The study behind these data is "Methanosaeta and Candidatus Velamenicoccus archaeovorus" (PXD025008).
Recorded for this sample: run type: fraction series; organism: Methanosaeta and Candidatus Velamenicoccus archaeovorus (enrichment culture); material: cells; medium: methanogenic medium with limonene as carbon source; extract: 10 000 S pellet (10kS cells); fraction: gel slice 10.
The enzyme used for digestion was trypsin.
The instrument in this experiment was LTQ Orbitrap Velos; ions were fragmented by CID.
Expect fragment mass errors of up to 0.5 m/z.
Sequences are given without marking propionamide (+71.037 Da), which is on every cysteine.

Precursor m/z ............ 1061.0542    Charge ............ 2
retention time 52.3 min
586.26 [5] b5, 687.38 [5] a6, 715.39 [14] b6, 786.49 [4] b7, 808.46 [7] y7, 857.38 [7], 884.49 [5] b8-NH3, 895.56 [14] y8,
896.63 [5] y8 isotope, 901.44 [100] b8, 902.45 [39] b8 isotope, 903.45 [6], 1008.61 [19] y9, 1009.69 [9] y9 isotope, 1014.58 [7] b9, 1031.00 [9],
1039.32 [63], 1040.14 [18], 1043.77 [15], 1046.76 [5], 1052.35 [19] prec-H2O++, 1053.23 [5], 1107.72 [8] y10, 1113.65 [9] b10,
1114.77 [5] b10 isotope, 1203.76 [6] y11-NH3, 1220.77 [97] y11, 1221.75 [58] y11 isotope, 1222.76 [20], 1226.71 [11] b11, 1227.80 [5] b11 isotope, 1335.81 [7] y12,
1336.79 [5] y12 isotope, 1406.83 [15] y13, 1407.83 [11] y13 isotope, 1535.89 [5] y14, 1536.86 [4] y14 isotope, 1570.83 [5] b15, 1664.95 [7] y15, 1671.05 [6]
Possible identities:
#1 TAQREEADLVLSGSLVNYR (confident, 99%)
PTMs: none
Chemical formula: C90H149N27O32
Share of listed intensity explained: 77%
Bond coverage: 10 of 18
Neutral mass: 2120.094 Da